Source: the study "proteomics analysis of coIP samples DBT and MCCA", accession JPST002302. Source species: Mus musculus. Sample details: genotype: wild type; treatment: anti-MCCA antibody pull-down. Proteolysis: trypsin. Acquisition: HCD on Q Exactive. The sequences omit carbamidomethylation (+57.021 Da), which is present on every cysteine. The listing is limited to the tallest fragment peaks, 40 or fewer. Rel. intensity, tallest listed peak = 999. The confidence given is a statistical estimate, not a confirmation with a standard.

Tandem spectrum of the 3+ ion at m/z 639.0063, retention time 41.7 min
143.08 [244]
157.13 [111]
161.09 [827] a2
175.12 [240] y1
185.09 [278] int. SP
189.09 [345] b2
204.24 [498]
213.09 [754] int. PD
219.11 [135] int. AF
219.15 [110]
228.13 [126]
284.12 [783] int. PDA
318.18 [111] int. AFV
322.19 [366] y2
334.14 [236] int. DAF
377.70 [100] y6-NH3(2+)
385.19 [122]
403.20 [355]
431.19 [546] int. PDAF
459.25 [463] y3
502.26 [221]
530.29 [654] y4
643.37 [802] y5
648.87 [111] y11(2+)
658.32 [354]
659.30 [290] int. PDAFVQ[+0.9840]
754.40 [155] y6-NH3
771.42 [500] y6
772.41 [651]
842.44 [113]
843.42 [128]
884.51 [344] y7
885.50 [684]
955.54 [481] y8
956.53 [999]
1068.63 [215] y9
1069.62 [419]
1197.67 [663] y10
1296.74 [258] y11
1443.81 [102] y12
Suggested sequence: TSPDAFVQ[+0.9840]IALQLAHFR (likely); or TSPDAFVQIALQ[+0.9840]LAHFR (unlikely)
The fragments leave the site open.
Source protein: Carnitine O-palmitoyltransferase 1, muscle isoform (Cpt1b, Q924X2)